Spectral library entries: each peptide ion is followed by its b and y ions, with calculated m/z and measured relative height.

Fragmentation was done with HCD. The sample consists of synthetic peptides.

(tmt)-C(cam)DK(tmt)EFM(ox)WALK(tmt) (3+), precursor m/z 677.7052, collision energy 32
m/z: 376.276; Int: 999 y1 / m/z: 390.201; Int: 170 b1 / m/z: 431.746; Int: 207 b3(2+) / m/z: 489.360; Int: 923 y2 / m/z: 496.268; Int: 886 b4(2+) / m/z: 505.228; Int: 867 b2
m/z: 560.397; Int: 905 y3 / m/z: 569.802; Int: 961 b5(2+) / m/z: 643.320; Int: 811 b6(2+) / m/z: 736.359; Int: 471 b7(2+) / m/z: 746.476; Int: 886 y4 / m/z: 763.944; Int: 415 y8(2+)
m/z: 771.878; Int: 603 b8(2+) / m/z: 821.457; Int: 132 y9(2+) / m/z: 828.420; Int: 245 b9(2+) / m/z: 862.486; Int: 57 b3 / m/z: 893.512; Int: 151 y5 / m/z: 991.528; Int: 57 b4
m/z: 1040.580; Int: 113 y6 / m/z: 1138.597; Int: 113 b5 / m/z: 1655.833; Int: 75 b9

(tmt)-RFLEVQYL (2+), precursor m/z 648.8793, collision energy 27
m/z: 132.102; Int: 40 y1 / m/z: 295.165; Int: 320 y2 / m/z: 386.271; Int: 20 b1 / m/z: 388.237; Int: 120 b4(2+) / m/z: 423.224; Int: 40 y3 / m/z: 437.771; Int: 90 b5(2+)
m/z: 501.800; Int: 869 b6(2+) / m/z: 522.292; Int: 10 y4 / m/z: 533.340; Int: 10 b2 / m/z: 583.332; Int: 999 b7(2+) / m/z: 646.424; Int: 40 b3 / m/z: 775.466; Int: 70 b4
m/z: 874.535; Int: 90 b5 / m/z: 1002.593; Int: 220 b6 / m/z: 1165.657; Int: 10 b7

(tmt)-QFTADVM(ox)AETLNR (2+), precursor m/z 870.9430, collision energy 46
m/z: 175.119; Int: 599 y1 / m/z: 289.162; Int: 110 y2 / m/z: 358.229; Int: 999 b1 / m/z: 402.246; Int: 230 y3 / m/z: 503.294; Int: 330 y4 / m/z: 505.297; Int: 370 b2
m/z: 606.345; Int: 250 b3 / m/z: 632.336; Int: 70 y5 / m/z: 677.382; Int: 160 b4 / m/z: 703.373; Int: 140 y6 / m/z: 792.409; Int: 779 b5 / m/z: 891.477; Int: 160 b6

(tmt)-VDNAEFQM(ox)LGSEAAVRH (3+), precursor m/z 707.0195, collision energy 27
m/z: 156.077; Int: 240 y1 / m/z: 277.164; Int: 10 y5(2+) / m/z: 312.178; Int: 180 y2 / m/z: 329.239; Int: 20 b1 / m/z: 385.201; Int: 30 y7(2+) / m/z: 411.246; Int: 100 y3
m/z: 413.712; Int: 100 y8(2+) / m/z: 470.254; Int: 110 y9(2+) / m/z: 482.283; Int: 160 y4 / m/z: 543.772; Int: 110 y10(2+) / m/z: 553.320; Int: 270 y5 / m/z: 558.308; Int: 70 b3
m/z: 607.801; Int: 50 y11(2+) / m/z: 629.346; Int: 240 b4 / m/z: 681.335; Int: 80 y12(2+) / m/z: 682.363; Int: 180 y6 / m/z: 758.388; Int: 999 b5 / m/z: 769.395; Int: 260 y7
m/z: 826.417; Int: 919 y8 / m/z: 905.457; Int: 300 b6 / m/z: 939.501; Int: 310 y9 / m/z: 982.491; Int: 110 b16(2+) / m/z: 1033.515; Int: 210 b7 / m/z: 1086.536; Int: 120 y10
m/z: 1180.551; Int: 90 b8 / m/z: 1214.595; Int: 30 y11 / m/z: 1293.635; Int: 20 b9

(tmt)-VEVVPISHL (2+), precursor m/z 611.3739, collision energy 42
m/z: 269.161; Int: 330 y2 / m/z: 329.239; Int: 130 b1 / m/z: 356.193; Int: 140 y3 / m/z: 458.281; Int: 619 b2 / m/z: 557.350; Int: 899 b3 / m/z: 566.330; Int: 50 y5
m/z: 656.418; Int: 999 b4 / m/z: 753.471; Int: 80 b5 / m/z: 866.555; Int: 70 b6 / m/z: 953.587; Int: 40 b7

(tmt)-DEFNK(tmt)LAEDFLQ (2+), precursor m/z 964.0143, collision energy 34
m/z: 147.076; Int: 100 y1 / m/z: 260.160; Int: 60 y2 / m/z: 345.197; Int: 110 b1 / m/z: 474.240; Int: 70 b2 / m/z: 603.350; Int: 130 b6(2+) / m/z: 621.308; Int: 20 b3
m/z: 638.869; Int: 130 b7(2+) / m/z: 703.390; Int: 140 b8(2+) / m/z: 735.351; Int: 30 b4 / m/z: 760.904; Int: 999 b9(2+) / m/z: 834.438; Int: 330 b10(2+) / m/z: 890.980; Int: 200 b11(2+)
m/z: 1092.609; Int: 20 b5 / m/z: 1205.693; Int: 10 b6 / m/z: 1276.730; Int: 10 b7 / m/z: 1520.800; Int: 20 b9

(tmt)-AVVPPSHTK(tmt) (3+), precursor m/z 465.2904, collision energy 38
m/z: 301.207; Int: 110 b1 / m/z: 307.695; Int: 60 y3(2+) / m/z: 376.276; Int: 629 y1 / m/z: 399.737; Int: 50 y5(2+) / m/z: 400.276; Int: 539 b2 / m/z: 448.264; Int: 130 y6(2+)
m/z: 477.323; Int: 400 y2 / m/z: 499.344; Int: 999 b3 / m/z: 614.382; Int: 130 y3 / m/z: 701.414; Int: 120 y4 / m/z: 780.482; Int: 80 b6 / m/z: 798.467; Int: 90 y5

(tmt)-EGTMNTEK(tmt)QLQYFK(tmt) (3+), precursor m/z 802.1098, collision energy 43
m/z: 359.213; Int: 999 b1 / m/z: 376.276; Int: 829 y1 / m/z: 416.234; Int: 310 b2 / m/z: 517.282; Int: 430 b3 / m/z: 523.344; Int: 559 y2 / m/z: 648.322; Int: 200 b4
m/z: 675.360; Int: 200 b8(2+) / m/z: 686.407; Int: 390 y3 / m/z: 706.937; Int: 70 y7(2+) / m/z: 739.390; Int: 200 b9(2+) / m/z: 762.365; Int: 320 b5 / m/z: 795.932; Int: 50 b10(2+)
m/z: 814.466; Int: 200 y4 / m/z: 859.961; Int: 90 b11(2+) / m/z: 863.413; Int: 130 b6 / m/z: 927.550; Int: 120 y5 / m/z: 941.493; Int: 40 b12(2+) / m/z: 992.456; Int: 230 b7
m/z: 1055.609; Int: 70 y6

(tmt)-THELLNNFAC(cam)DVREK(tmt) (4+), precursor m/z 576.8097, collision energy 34
m/z: 221.145; Int: 30 y3(3+) / m/z: 234.642; Int: 160 b2(2+) / m/z: 299.163; Int: 999 b3(2+) / m/z: 331.218; Int: 70 b1 / m/z: 355.705; Int: 769 b4(2+) / m/z: 376.276; Int: 190 y1
m/z: 380.748; Int: 869 y4(2+) / m/z: 412.247; Int: 150 b5(2+) / m/z: 438.261; Int: 50 y5(2+) / m/z: 468.277; Int: 420 b2 / m/z: 469.269; Int: 250 b6(2+) / m/z: 505.318; Int: 60 y2
m/z: 518.276; Int: 220 y6(2+) / m/z: 526.290; Int: 150 b7(2+) / m/z: 553.795; Int: 539 y7(2+) / m/z: 597.319; Int: 589 b3 / m/z: 599.825; Int: 30 b8(2+) / m/z: 627.329; Int: 440 y8(2+)
m/z: 661.419; Int: 20 y3 / m/z: 684.351; Int: 509 y9(2+) / m/z: 710.403; Int: 280 b4 / m/z: 741.372; Int: 869 y10(2+) / m/z: 797.914; Int: 330 y11(2+) / m/z: 823.488; Int: 80 b5
m/z: 937.530; Int: 20 b6

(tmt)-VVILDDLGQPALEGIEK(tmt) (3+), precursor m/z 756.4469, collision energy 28
m/z: 329.239; Int: 20 b1 / m/z: 376.276; Int: 280 y1 / m/z: 402.737; Int: 20 y5(2+) / m/z: 428.307; Int: 70 b2 / m/z: 459.279; Int: 50 y6(2+) / m/z: 505.318; Int: 739 y2
m/z: 541.391; Int: 200 b3 / m/z: 543.324; Int: 929 y8(2+) / m/z: 607.353; Int: 30 y9(2+) / m/z: 618.402; Int: 210 y3 / m/z: 654.475; Int: 140 b4 / m/z: 675.424; Int: 859 y4
m/z: 769.502; Int: 140 b5 / m/z: 804.466; Int: 549 y5 / m/z: 884.529; Int: 719 b6 / m/z: 917.551; Int: 220 y6 / m/z: 988.588; Int: 70 y7 / m/z: 997.613; Int: 250 b7
m/z: 1054.635; Int: 190 b8 / m/z: 1085.640; Int: 619 y8 / m/z: 1182.693; Int: 999 b9 / m/z: 1270.720; Int: 20 y10 / m/z: 1350.783; Int: 50 b11

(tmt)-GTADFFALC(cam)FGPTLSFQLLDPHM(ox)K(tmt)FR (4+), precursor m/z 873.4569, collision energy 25
m/z: 530.800; Int: 222 y6(2+) / m/z: 692.382; Int: 222 y15(3+) / m/z: 711.389; Int: 166 y16(3+) / m/z: 721.372; Int: 222 b5 / m/z: 760.412; Int: 166 y17(3+) / m/z: 813.755; Int: 111 y18(3+)
m/z: 838.961; Int: 111 y11(2+) / m/z: 851.450; Int: 111 y19(3+) / m/z: 868.440; Int: 222 b6 / m/z: 882.477; Int: 278 y12(2+) / m/z: 939.019; Int: 111 y13(2+) / m/z: 939.477; Int: 721 b7
m/z: 1038.069; Int: 777 y15(2+) / m/z: 1052.561; Int: 500 b8 / m/z: 1060.592; Int: 166 y6 / m/z: 1066.580; Int: 999 y16(2+) / m/z: 1140.114; Int: 555 y17(2+) / m/z: 1212.592; Int: 166 b9
m/z: 1220.129; Int: 333 y18(2+) / m/z: 1276.671; Int: 111 y19(2+) / m/z: 1359.661; Int: 55 b10 / m/z: 1416.682; Int: 111 b11

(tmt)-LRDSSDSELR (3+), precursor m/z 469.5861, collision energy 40
m/z: 175.119; Int: 999 y1 / m/z: 250.181; Int: 110 b2(2+) / m/z: 288.203; Int: 839 y2 / m/z: 307.695; Int: 280 b3(2+) / m/z: 343.254; Int: 150 b1 / m/z: 351.211; Int: 30 b4(2+)
m/z: 394.727; Int: 40 b5(2+) / m/z: 417.246; Int: 90 y3 / m/z: 452.240; Int: 739 b6(2+) / m/z: 495.756; Int: 230 b7(2+) / m/z: 504.278; Int: 460 y4 / m/z: 560.278; Int: 300 b8(2+)
m/z: 616.820; Int: 90 b9(2+) / m/z: 619.305; Int: 200 y5 / m/z: 706.337; Int: 160 y6 / m/z: 793.369; Int: 150 y7 / m/z: 903.473; Int: 120 b6 / m/z: 908.396; Int: 90 y8
m/z: 1119.548; Int: 50 b8

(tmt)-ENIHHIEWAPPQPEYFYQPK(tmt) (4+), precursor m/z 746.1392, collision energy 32
m/z: 237.168; Int: 70 y2(2+) / m/z: 376.276; Int: 160 y1 / m/z: 430.732; Int: 70 b5(2+) / m/z: 453.905; Int: 30 b9(3+) / m/z: 473.328; Int: 999 y2 / m/z: 486.256; Int: 50 b10(3+)
m/z: 487.274; Int: 40 b6(2+) / m/z: 537.795; Int: 20 y6(2+) / m/z: 551.796; Int: 100 b7(2+) / m/z: 561.293; Int: 10 b12(3+) / m/z: 586.340; Int: 20 b3 / m/z: 601.387; Int: 100 y3
m/z: 644.835; Int: 100 b8(2+) / m/z: 650.842; Int: 30 y8(2+) / m/z: 680.354; Int: 639 b9(2+) / m/z: 723.399; Int: 60 b4 / m/z: 728.880; Int: 140 b10(2+) / m/z: 764.450; Int: 160 y4
m/z: 841.436; Int: 490 b12(2+) / m/z: 911.519; Int: 60 y5 / m/z: 954.484; Int: 80 b14(2+) / m/z: 973.542; Int: 40 b6 / m/z: 1036.015; Int: 40 b15(2+) / m/z: 1074.582; Int: 40 y6
m/z: 1109.550; Int: 20 b16(2+) / m/z: 1288.664; Int: 30 b8 / m/z: 1300.677; Int: 40 y8 / m/z: 1359.701; Int: 140 b9

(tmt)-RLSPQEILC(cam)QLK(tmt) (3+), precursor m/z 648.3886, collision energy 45
m/z: 193.639; Int: 70 b1(2+) / m/z: 250.181; Int: 20 b2(2+) / m/z: 293.697; Int: 80 b3(2+) / m/z: 342.224; Int: 80 b4(2+) / m/z: 376.276; Int: 759 y1 / m/z: 386.271; Int: 140 b1
m/z: 406.253; Int: 569 b5(2+) / m/z: 470.774; Int: 999 b6(2+) / m/z: 489.360; Int: 480 y2 / m/z: 499.355; Int: 40 b2 / m/z: 527.316; Int: 190 b7(2+) / m/z: 583.858; Int: 60 b8(2+)
m/z: 586.387; Int: 70 b3 / m/z: 617.418; Int: 190 y3 / m/z: 663.874; Int: 10 b9(2+) / m/z: 683.440; Int: 60 b4 / m/z: 777.449; Int: 280 y4 / m/z: 779.447; Int: 20 y11(2+)
m/z: 811.499; Int: 190 b5 / m/z: 890.533; Int: 120 y5 / m/z: 940.541; Int: 569 b6 / m/z: 1003.617; Int: 20 y6 / m/z: 1053.625; Int: 70 b7 / m/z: 1166.709; Int: 20 b8